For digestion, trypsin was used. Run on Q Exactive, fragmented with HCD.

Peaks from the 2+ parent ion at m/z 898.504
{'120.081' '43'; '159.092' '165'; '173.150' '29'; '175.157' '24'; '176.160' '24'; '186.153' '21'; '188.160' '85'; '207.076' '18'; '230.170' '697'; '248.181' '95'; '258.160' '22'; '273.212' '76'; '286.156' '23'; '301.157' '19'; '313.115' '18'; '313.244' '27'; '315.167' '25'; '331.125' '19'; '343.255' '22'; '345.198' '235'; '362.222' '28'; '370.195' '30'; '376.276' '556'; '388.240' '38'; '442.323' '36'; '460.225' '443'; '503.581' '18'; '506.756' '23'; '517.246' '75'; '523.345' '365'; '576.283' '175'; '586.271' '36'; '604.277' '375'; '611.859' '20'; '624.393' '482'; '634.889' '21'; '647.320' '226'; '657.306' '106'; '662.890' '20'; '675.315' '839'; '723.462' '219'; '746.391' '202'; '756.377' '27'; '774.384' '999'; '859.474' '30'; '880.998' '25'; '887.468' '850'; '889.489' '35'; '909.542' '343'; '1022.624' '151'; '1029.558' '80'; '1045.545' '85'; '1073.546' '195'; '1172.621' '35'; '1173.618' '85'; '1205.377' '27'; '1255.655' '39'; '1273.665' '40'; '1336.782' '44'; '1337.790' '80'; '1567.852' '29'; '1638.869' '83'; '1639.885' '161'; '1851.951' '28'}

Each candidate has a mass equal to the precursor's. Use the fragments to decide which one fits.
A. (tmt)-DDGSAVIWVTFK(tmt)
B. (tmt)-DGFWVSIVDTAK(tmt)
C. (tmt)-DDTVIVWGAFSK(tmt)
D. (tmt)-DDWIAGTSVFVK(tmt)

A
Looking at matched b and y ions, we get 17 for A, 2 for B, 4 for C and 4 for D.

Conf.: near certain
Matched peaks: 120.081: imm(F) | 159.092: imm(W) | 230.170: cleaved tag | 258.160: internal WV-CO | 286.156: internal WV | 315.167: internal GSAV | 331.125: internal DGSA | 345.198: b1 | 376.276: y1 | 460.225: b2 | 517.246: b3 | 523.345: y2 | 576.283: a4 | 586.271: b4-H2O | 604.277: b4 | 624.393: y3 | 647.320: a5 | 657.306: b5-H2O | 675.315: b5 | 723.462: y4 | 746.391: a6 | 756.377: b6-H2O | 774.384: b6 | 859.474: a7 | 887.468: b7 | 909.542: y5 | 1022.624: y6 | 1073.546: b8 | 1172.621: b9 | 1255.655: b10-H2O | 1273.665: b10 | 1336.782: y10